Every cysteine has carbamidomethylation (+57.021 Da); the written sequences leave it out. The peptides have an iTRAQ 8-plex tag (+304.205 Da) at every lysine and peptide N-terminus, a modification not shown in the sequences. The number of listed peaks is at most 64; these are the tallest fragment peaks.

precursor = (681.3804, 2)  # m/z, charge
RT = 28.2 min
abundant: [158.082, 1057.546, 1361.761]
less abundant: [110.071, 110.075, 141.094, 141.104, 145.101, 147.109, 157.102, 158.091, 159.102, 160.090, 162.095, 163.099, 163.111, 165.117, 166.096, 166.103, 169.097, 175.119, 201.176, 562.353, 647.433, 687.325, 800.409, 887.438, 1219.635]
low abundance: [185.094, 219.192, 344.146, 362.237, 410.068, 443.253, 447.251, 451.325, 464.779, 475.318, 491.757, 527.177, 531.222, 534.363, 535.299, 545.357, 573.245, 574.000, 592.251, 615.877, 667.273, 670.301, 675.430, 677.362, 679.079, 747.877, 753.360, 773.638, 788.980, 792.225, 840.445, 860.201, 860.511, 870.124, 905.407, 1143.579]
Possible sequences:
1. GLSLPPACSR (99%)
PTMs: only the fixed ones | Elemental formula: C51[13C]7H100N17[15N]O17S | Intensity explained: 37% | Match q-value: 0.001 | Protein: Creatine kinase S-type, mitochondrial (Ckmt2, Q6P8J7) | Protein's organism: Mus musculus | Observed mass: 1360.746 Da | Residues the ladder does not order: P5-S9
Identified fragments:
158.09 → y1-NH3
175.12 → y1
362.24 → b1
475.32 → b2
491.76 → y9-H2O++
534.36 → a3
562.35 → b3
573.25 → y5-NH3
670.30 → y6-NH3
675.43 → b4
687.33 → y6
800.41 → y7
887.44 → y8
1361.76 → prec

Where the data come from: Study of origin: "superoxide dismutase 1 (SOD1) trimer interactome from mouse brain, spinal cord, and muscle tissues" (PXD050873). Source organism: Mus musculus. Experimental condition: genotype: wild type; material: skeletal muscle; extract: bead-bound proteins from SOD1 pull-down. The peptides result from digestion with trypsin. For these measurements the instrument was 5800 TOF/TOF.